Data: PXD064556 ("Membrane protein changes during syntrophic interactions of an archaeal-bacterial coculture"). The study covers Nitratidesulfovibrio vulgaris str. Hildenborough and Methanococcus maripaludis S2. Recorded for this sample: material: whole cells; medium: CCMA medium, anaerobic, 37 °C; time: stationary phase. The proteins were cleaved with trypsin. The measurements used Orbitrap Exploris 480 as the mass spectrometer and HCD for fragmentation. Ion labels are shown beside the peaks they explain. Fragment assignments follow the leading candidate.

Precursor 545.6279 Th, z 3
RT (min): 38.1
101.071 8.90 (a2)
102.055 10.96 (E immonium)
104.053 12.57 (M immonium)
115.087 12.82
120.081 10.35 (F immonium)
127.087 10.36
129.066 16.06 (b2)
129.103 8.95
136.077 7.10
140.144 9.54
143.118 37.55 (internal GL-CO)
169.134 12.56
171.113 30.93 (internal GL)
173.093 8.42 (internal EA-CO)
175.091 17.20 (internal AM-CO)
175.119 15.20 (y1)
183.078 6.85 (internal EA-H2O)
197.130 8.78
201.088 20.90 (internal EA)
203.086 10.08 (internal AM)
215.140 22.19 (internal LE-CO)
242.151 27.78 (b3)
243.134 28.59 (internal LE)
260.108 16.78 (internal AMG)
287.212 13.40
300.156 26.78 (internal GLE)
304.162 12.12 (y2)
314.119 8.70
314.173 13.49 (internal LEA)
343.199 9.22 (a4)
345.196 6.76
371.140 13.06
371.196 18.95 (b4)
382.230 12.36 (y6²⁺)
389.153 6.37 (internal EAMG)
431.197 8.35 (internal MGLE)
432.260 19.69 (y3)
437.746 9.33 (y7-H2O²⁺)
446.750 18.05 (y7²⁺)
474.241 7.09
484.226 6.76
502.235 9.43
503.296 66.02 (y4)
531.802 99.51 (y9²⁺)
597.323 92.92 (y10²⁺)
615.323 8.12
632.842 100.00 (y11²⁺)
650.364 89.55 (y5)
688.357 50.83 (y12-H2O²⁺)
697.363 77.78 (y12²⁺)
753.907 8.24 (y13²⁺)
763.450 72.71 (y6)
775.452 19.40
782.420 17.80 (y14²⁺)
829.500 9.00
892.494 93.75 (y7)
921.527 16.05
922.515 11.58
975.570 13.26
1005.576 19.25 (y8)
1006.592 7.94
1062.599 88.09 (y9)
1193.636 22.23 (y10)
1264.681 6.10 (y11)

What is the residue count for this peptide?
The peptide is 15 residues long.

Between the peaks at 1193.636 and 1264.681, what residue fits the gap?
The separation is 71.045, consistent with alanine (A) at residue mass 71.037.

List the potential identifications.
AGLEAMGLELFAKER, probability 0.99

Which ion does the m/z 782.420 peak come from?
m/z 782.420, ion y14²⁺, the last 14 residues (GLEAMGLELFAKER), charge 2+.